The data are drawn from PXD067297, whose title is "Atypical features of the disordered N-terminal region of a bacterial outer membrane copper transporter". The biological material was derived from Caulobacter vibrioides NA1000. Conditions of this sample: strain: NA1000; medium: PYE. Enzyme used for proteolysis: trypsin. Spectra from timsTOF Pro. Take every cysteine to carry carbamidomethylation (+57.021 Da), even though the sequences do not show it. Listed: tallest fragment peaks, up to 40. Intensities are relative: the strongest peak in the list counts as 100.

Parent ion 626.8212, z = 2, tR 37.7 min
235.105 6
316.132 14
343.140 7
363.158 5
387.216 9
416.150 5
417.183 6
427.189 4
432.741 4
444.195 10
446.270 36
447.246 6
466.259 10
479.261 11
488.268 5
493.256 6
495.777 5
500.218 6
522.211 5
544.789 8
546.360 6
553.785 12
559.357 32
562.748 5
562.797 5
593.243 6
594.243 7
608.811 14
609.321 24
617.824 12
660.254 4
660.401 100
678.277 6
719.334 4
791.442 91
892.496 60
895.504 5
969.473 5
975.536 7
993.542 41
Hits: {"GAMTTMTLSLAR": "99%"}
Elemental formula: C51H93N15O17S2 | Precursor mass error: -2.9 ppm | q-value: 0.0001 | Source protein: D-xylose 1-dehydrogenase (CCNA_02738, A0A0H3C9W0) | Position in protein: 174-185 | Neutral mass: 1251.628 Da | Order taken from the database: G1-A2, S9-R12
Peak annotations: y6+ 660.401, y7+ 791.442, y8+ 892.496, y9+ 993.542, y4+ 446.270, y5+ 559.357, parent-H2O++ 617.824, y10-H2O++ 553.785, b5-H2O+ 444.195, y7-H2O++ 387.216, b4-H2O+ 343.140, y9-H2O+ 975.536, b6+ 593.243, y9-H2O++ 488.268, y10++ 562.797